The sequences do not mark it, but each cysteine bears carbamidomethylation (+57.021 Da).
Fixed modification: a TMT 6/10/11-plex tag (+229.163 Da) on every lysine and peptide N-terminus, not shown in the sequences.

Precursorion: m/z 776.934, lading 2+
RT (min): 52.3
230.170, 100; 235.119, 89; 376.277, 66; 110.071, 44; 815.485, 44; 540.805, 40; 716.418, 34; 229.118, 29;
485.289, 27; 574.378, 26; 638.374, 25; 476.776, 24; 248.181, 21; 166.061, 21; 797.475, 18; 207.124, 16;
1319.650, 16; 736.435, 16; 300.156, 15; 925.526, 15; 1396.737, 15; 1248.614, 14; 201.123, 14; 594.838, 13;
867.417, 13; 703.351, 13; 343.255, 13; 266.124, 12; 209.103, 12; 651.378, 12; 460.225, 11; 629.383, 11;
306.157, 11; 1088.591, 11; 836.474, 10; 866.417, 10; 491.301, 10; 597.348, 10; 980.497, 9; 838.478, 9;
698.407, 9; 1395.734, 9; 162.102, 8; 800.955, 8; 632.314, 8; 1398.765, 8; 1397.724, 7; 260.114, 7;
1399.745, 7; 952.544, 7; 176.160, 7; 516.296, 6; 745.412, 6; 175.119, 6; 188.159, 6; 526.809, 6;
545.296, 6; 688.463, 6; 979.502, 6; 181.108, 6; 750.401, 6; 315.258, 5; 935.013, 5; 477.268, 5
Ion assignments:
cleaved tag	230.17
y1	376.28
y3	574.38
b5	703.35
b2	460.23
b6	866.42
b4	632.31
b7	979.50
Sequence: DDTAAYLPTK
Est. probability: 0.90
Calculated monoisotopic mass: 1551.8550 Da; Bonds covered: 6 of 9; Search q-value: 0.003; Observed mass: 1551.853 Da; Stretches of unproven order: D1-D2, T3-A4, P8-T9

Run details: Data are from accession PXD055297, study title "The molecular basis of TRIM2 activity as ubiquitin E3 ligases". Species listed for the study: Homo sapiens and Mus musculus. Experimental condition: method: TMT isobaric labelling, high pH reversed-phase fractionation, nanoLC-MS/MS DDA; fraction: fraction 10. Digestion protease: trypsin. Fragmented by HCD.